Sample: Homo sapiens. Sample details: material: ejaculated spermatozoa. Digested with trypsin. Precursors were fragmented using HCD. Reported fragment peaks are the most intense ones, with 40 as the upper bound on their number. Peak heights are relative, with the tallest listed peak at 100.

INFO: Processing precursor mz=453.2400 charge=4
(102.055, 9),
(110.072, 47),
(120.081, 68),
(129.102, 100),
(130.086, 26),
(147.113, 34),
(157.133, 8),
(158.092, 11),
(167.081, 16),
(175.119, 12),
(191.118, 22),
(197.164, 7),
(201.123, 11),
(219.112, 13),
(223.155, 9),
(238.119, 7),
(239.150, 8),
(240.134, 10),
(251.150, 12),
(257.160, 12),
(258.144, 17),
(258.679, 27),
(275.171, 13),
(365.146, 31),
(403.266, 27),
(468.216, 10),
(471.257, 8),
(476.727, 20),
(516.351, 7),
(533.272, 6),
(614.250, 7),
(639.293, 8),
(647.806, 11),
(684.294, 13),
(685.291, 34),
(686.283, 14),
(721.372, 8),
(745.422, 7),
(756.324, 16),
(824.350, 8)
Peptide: KLNDTHNELNDIKQK
Reliability: very strong
Mods: none; Formula: C76H128N24O27; Explained intensity: 53%; Protein's organism: Homo sapiens
Labelled peaks: 102.06: imm. E, 110.07: imm. H, 129.10: y1-18, 130.09: y1-17, 147.11: y1, 257.16: y2-18, 258.14: y2-17, 258.68: y4^2+, 275.17: y2, 403.27: y3, 468.22: b8-17^2+, 471.26: b4, 476.73: b8^2+, 516.35: y4, 533.27: b9^2+, 639.29: b11-17^2+, 647.81: b11^2+, 745.42: y6